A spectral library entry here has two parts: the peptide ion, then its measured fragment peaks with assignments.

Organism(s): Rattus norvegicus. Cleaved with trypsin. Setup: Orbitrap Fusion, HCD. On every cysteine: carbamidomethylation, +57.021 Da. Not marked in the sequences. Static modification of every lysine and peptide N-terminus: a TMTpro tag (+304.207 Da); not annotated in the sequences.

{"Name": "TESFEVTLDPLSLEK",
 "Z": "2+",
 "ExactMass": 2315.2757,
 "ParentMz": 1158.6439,
 "peaks": [[172.060, 13], [173.501, 67], [175.119, 13], [183.149, 11], [230.170, 57], [232.177, 17], [233.180, 20], [259.092, 16], [305.215, 56, "cleaved tag"], [348.257, 10], [362.236, 13], [388.288, 25], [404.283, 20], [406.262, 27, "b1"], [418.298, 12], [430.145, 21], [451.320, 100, "y1"], [505.331, 19], [535.304, 24, "b2"], [564.404, 15], [580.362, 40, "y2"], [622.337, 27, "b3"], [693.446, 11, "y3"], [762.447, 10], [769.405, 27, "b4"], [780.478, 37, "y4"], [789.515, 67], [870.450, 12, "a5"], [898.447, 59, "b5"], [973.604, 12], [990.615, 82, "y6"], [997.516, 37, "b6"], [1080.553, 12, "b7-18"], [1099.566, 12], [1105.641, 16, "y7"], [1303.710, 14], [1320.775, 11], [1326.673, 32, "b9"], [1327.678, 40, "b9 isotope"], [1529.893, 10]]}
Confidence: 99%

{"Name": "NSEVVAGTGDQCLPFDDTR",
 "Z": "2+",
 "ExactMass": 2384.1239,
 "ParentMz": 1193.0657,
 "peaks": [[158.092, 4, "y1-17"], [173.499, 13], [175.119, 15, "y1"], [230.170, 11], [232.140, 5], [233.180, 6], [259.140, 4, "y2-17"], [276.167, 100, "y2"], [305.214, 9, "cleaved tag"], [391.194, 23, "y3"], [391.262, 4, "a1"], [419.257, 23, "b1"], [451.320, 7], [475.182, 4, "internal PFDD"], [506.289, 8, "b2"], [596.336, 4], [607.337, 10, "a3"], [635.332, 42, "b3"], [706.405, 10, "a4"], [733.315, 5, "y6-17"], [734.400, 34, "b4"], [750.341, 23, "y6"], [810.432, 7], [833.469, 25, "b5"], [904.506, 13, "b6"], [1062.574, 3, "b8"], [1134.492, 4, "y9-17"], [1135.495, 5, "y9-17 isotope"], [1151.514, 16, "y9"], [1184.561, 4, "p-17^2+"], [1185.059, 7, "p-17^2+ isotope"], [1199.605, 4], [1234.624, 4, "b10"], [1235.625, 5, "b10 isotope"], [1473.839, 5], [1481.634, 4, "y13"], [1482.636, 6, "y13 isotope"], [1552.668, 4, "y14"], [1553.669, 8], [1652.738, 6]]}
Confidence: 99%

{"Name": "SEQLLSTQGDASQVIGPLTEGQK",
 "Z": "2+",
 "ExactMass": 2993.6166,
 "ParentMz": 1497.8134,
 "peaks": [[138.055, 14], [173.498, 88], [173.502, 62], [204.087, 9], [230.170, 26], [233.180, 10], [305.214, 33, "cleaved tag"], [388.288, 17], [392.246, 18, "b1"], [451.320, 71, "y1"], [493.294, 11, "a2"], [521.289, 27, "b2"], [538.315, 9], [579.378, 19, "y2"], [621.353, 11, "a3"], [636.400, 72, "y3"], [649.347, 79, "b3"], [734.436, 31, "a4"], [762.431, 100, "b4"], [765.442, 38, "y4"], [847.520, 17, "a5"], [850.131, 8], [866.489, 43, "y5"], [874.654, 8], [875.515, 78, "b5"], [932.222, 9], [934.548, 11, "a6"], [962.547, 28, "b6"], [1045.580, 11, "b7-18"], [1076.626, 48, "y7"], [1080.616, 9], [1133.646, 89, "y8"], [1185.101, 9], [1246.730, 22, "y9"], [1248.669, 12, "b9"], [1345.796, 11, "y10"], [1363.701, 15, "b10"], [1386.230, 9], [1708.511, 8], [1990.983, 10]]}
Confidence: 99%

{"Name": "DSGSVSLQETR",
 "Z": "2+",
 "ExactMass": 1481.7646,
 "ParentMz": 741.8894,
 "peaks": [[158.092, 13, "y1-17"], [173.500, 24], [175.119, 45, "y1"], [230.170, 25], [233.180, 12], [259.140, 13, "y2-17"], [276.166, 66, "y2"], [305.214, 13, "cleaved tag"], [410.212, 9], [420.241, 27, "b1"], [434.257, 10], [451.319, 10], [533.268, 8, "y4"], [552.368, 7], [563.299, 20], [634.336, 19], [646.352, 7, "y5"], [651.326, 18, "b4"], [732.883, 7, "p-18^2+"], [733.383, 15, "y6"], [750.394, 17, "b5"], [819.416, 15, "b6-18"], [837.426, 23, "b6"], [849.498, 20], [932.498, 9, "b7-18"], [950.509, 10, "b7"], [976.503, 9, "y9"], [1063.536, 100, "y10"], [1178.561, 9], [1207.609, 7, "b9"], [1253.604, 12], [1304.611, 15], [1308.624, 9], [1309.628, 10], [1310.630, 16], [1321.632, 31], [1322.633, 65], [1325.644, 51], [1326.647, 51], [1327.650, 71]]}
Confidence: 99%

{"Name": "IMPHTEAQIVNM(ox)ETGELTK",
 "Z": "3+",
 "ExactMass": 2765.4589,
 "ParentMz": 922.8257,
 "peaks": [[120.081, 6], [173.497, 8], [173.502, 12], [230.170, 18], [232.177, 5], [305.215, 18, "cleaved tag"], [378.232, 10], [388.288, 5], [390.304, 6, "a1"], [392.229, 15, "b4^2+"], [418.299, 21, "b1"], [419.750, 6], [433.748, 16, "b5-18^2+"], [442.753, 22, "b5^2+"], [451.320, 52, "y1"], [485.260, 6], [493.277, 7], [498.269, 19, "b6-18^2+"], [507.274, 42, "b6^2+"], [533.787, 14, "b7-18^2+"], [542.793, 54, "b7^2+"], [549.339, 40, "b2"], [551.306, 25], [552.368, 34, "y2"], [564.404, 7], [592.824, 17], [597.817, 13, "b8-18^2+"], [606.321, 7], [606.822, 100, "b8^2+"], [649.367, 6], [663.364, 24, "b9^2+"], [665.452, 21, "y3"], [672.981, 7], [712.898, 8, "b10^2+"], [783.450, 10, "b4"], [851.515, 20, "y5"], [952.563, 14, "y6"], [1081.607, 7, "y7"], [1212.636, 7, "b8"], [1278.687, 7, "y9-64"]]}
Confidence: 99%

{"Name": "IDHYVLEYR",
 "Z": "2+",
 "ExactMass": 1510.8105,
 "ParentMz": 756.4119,
 "peaks": [[120.081, 10], [136.076, 29, "imm Y"], [158.093, 10, "y1-17"], [173.497, 23], [173.502, 24], [175.119, 35, "y1"], [198.076, 34], [213.087, 8], [230.170, 35], [233.180, 11], [301.129, 12, "internal HY"], [305.215, 47, "cleaved tag"], [321.156, 12, "y2-17"], [323.225, 12], [329.117, 11], [335.696, 30], [338.182, 70, "y2"], [388.288, 13], [390.304, 15, "a1"], [403.230, 9], [404.283, 11], [416.157, 12, "internal DHY"], [417.227, 29, "b4^2+"], [418.299, 18, "b1"], [451.320, 43], [466.761, 17, "b5^2+"], [508.341, 10], [533.325, 40, "b2"], [670.384, 27, "b3"], [825.479, 11], [833.447, 11, "b4"], [932.515, 11, "b5"], [979.499, 100, "y7"], [1094.524, 14, "y8"], [1339.677, 10], [1350.681, 11], [1351.679, 25], [1354.690, 17], [1355.693, 20], [1356.698, 38]]}
Confidence: 99%